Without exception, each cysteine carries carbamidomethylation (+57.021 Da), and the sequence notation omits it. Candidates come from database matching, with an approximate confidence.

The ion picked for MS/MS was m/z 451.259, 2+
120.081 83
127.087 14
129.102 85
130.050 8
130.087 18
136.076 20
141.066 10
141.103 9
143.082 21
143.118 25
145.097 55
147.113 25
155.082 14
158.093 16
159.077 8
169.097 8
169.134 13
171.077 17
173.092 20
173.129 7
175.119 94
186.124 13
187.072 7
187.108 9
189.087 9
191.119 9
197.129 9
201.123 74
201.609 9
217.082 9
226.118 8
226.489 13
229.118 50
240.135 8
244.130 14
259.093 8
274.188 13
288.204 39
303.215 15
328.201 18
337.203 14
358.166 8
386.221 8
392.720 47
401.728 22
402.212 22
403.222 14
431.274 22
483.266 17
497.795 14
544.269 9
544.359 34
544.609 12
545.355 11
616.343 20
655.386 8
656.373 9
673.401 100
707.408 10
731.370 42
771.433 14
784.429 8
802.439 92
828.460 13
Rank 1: VEELQRK (confidence 0.65) / EVELQRK (confidence 0.05)
The order of two neighbouring residues is in doubt.
Peak annotations (top candidate): 147.113: y(1), 303.215: y(2), 431.274: y(3), 544.359: y(4), 673.401: y(5), 337.203: y(5)(2+), 802.439: y(6), 401.728: y(6)(2+), 229.118: b(2), 358.166: b(3), 129.102: y(1)-H2O, 130.087: y(1)-NH3, 655.386: y(5)-H2O, 656.373: y(5)-NH3, 328.201: y(5)-H2O(2+), 784.429: y(6)-H2O, 392.720: y(6)-H2O(2+), 201.123: a(2)

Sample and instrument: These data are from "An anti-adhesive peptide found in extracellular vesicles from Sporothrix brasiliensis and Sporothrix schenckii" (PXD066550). Sample source (organism): Sporothrix sp. EVs lyophilized, bead-lysed in 8 M urea, reduced (DTT), alkylated (iodoacetamide), trypsin-digested, stage-tip desalted; nanoLC C18 90-min gradient on Orbitrap Exploris 480, DDA with HCD. Protease: trypsin. The instrument in this experiment was Orbitrap Exploris 480; ions were fragmented by HCD.